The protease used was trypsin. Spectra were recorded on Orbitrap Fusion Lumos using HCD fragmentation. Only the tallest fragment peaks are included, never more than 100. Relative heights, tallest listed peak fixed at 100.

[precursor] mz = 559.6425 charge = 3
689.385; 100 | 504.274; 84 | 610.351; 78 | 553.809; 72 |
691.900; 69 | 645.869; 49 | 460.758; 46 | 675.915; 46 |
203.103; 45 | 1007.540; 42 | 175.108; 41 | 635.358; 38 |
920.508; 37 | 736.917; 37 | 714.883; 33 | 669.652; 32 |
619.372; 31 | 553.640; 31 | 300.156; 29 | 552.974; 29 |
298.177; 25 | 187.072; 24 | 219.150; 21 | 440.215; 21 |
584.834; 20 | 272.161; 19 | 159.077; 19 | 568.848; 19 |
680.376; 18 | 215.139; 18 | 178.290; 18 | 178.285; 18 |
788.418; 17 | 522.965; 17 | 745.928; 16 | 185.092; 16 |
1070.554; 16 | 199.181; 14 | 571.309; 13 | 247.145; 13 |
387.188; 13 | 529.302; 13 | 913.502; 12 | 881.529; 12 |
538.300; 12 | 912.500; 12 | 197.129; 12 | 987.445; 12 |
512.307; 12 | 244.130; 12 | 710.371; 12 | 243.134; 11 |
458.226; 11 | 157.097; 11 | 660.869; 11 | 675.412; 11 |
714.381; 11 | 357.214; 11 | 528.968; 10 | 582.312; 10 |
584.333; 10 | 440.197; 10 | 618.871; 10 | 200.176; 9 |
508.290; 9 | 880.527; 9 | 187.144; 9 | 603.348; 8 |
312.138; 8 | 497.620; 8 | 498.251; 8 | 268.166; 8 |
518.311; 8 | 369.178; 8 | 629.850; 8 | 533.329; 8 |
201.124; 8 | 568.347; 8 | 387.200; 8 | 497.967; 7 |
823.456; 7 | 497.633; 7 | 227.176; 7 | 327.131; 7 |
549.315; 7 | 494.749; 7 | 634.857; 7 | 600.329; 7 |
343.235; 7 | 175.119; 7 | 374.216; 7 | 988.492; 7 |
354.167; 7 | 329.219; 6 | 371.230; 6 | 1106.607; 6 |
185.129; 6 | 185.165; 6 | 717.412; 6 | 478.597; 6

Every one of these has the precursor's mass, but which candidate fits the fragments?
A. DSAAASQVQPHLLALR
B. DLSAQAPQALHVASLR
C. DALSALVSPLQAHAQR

C, namely DALSALVSPLQAHAQR.

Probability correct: 0.99
Assigned peaks:
| m/z | ion |
|---|---|
| 175.119 | y1 |
| 374.216 | y3 |
| 582.312 | y5 |
| 710.371 | y6 |
| 823.456 | y7 |
| 920.508 | y8 |
| 460.758 | y8^2+ |
| 1007.540 | y9 |
| 504.274 | y9^2+ |
| 1106.607 | y10 |
| 553.809 | y10^2+ |
| 610.351 | y11^2+ |
| 645.869 | y12^2+ |
| 689.385 | y13^2+ |
| 745.928 | y14^2+ |
| 497.620 | y14^3+ |
| 187.072 | b2 |
| 300.156 | b3 |
| 387.188 | b4 |
| 458.226 | b5 |
| 571.309 | b6 |
| 680.376 | y13-H2O^2+ |
| 736.917 | y14-H2O^2+ |
| 369.178 | b4-H2O |
| 440.215 | b5-H2O |
| 159.077 | a2 |
| 272.161 | a3 |
| 553.640 | precursor-H2O^3+ |
| 157.097 | int. SP-CO |
| 185.092 | int. SP |
| 185.129 | int. AL |
| 201.124 | int. LS |
| 298.177 | int. SPL |
| 371.230 | int. SALV |